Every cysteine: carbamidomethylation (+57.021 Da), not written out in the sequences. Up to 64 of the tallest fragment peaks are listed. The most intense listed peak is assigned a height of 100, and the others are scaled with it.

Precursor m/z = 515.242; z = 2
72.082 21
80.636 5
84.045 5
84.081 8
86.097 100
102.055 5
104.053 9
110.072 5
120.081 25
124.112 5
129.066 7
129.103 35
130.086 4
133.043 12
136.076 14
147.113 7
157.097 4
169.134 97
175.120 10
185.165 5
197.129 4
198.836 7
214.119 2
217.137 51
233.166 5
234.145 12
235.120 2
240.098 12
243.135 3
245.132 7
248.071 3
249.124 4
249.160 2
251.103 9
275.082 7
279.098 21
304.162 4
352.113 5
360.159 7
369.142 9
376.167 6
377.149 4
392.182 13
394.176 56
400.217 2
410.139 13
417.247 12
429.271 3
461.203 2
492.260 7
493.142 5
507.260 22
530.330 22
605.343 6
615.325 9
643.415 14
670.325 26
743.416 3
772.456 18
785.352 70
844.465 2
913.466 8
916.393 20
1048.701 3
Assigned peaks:
- immonium K-NH3, 84.081
- immonium L/I, 86.097
- immonium M, 104.053
- y1-H2O+, 129.103
- y1-NH3+, 130.086
- immonium C(cam), 133.043
- immonium Y, 136.076
- y1+, 147.113
- a2+, 217.137
- y2+, 234.145
- b2+, 245.132
- int(CS), 248.071
- int(DY-CO), 251.103
- int(DY), 279.098
- b3+, 360.159
- y3-H2O+, 376.167
- y3-NH3+, 377.149
- int(DYI), 392.182
- y3+, 394.176
- int(MDY), 410.139
- y4+, 507.260
- y5+, 670.325
- y6+, 785.352
- y7+, 916.393
Candidate: LMDYICSK - 0.99
Explained intensity: 59% | Bonds covered: 7 of 7 | From protein: ABC transporter, solute-binding protein (FUT82_03370, A0A0B7GUR3) | Observed mass: 1028.469 Da

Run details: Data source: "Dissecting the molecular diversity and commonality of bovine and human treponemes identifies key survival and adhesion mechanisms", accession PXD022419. The sample: organism: Treponema phagedenis; material: cell pellet. The sample was digested using trypsin. Run on Q Exactive.